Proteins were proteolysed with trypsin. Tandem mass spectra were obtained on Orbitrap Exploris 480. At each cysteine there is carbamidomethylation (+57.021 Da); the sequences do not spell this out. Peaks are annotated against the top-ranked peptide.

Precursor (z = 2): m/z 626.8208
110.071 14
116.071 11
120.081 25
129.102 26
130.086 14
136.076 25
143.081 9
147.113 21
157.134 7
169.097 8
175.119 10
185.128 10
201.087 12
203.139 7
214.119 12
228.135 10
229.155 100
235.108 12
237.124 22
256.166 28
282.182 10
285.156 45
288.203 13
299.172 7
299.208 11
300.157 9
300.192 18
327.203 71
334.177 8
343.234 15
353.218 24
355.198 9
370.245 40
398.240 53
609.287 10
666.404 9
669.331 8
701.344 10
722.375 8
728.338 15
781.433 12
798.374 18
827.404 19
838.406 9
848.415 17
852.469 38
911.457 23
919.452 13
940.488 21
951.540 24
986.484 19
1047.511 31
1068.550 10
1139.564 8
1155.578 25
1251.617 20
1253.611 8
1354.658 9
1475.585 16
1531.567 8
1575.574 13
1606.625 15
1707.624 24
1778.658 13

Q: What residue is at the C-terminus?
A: Arginine, written R.

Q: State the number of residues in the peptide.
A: Peptide length = 10 residues.

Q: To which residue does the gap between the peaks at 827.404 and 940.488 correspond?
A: Observed difference: 113.084. Matching residue: leucine or isoleucine (L/I). Residue mass: 113.084.

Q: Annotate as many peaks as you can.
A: 285.156 a3 | 1155.578 y9 | 136.076 Y immonium | 120.081 F immonium | 940.488 y7 | 827.404 y6 | 728.338 y5 | 175.119 y1 | 1068.550 y8

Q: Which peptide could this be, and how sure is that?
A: PSQLVNEYFR
Est. probability: 99%

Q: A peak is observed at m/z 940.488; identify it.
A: What appears at m/z 940.488 is y7, namely the last 7 residues (LVNEYFR), charge 1+.